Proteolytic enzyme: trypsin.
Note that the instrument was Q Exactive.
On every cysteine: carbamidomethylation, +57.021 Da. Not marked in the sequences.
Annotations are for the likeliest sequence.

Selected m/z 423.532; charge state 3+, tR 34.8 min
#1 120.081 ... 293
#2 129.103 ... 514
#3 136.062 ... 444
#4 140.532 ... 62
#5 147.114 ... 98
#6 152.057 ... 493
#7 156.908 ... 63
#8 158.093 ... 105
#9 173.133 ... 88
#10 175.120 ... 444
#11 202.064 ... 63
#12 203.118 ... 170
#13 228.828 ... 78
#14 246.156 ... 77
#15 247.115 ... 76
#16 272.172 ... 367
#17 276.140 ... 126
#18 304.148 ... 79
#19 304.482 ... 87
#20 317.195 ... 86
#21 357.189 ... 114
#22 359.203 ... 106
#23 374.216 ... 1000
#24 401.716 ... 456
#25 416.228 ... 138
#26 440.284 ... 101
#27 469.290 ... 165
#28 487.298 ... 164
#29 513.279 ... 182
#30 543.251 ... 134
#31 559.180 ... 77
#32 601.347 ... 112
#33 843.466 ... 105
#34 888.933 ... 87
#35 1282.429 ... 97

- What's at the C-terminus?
  Arginine (R).

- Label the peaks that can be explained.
  175.12: y1 +R, 246.16: y2 +A, 317.20: y3 +A, 374.22: y4 +G, 487.30: y5 +I, 601.35: y6 +N, 276.14: b2 +KM[+15.9949], 158.09: y1-NH3, 357.19: y4-NH3

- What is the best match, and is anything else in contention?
  KM[+15.9949]S[+79.9663]PQNIGAAR (secure)

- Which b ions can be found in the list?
  b2.

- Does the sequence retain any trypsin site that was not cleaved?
  Missed after K1; count 1.

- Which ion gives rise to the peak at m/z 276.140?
  The peak at m/z 276.140 is the ion b2, which here means the first 2 residues (KM), charge 1+.

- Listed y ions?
  y1, y2, y3, y4, y5 and y6.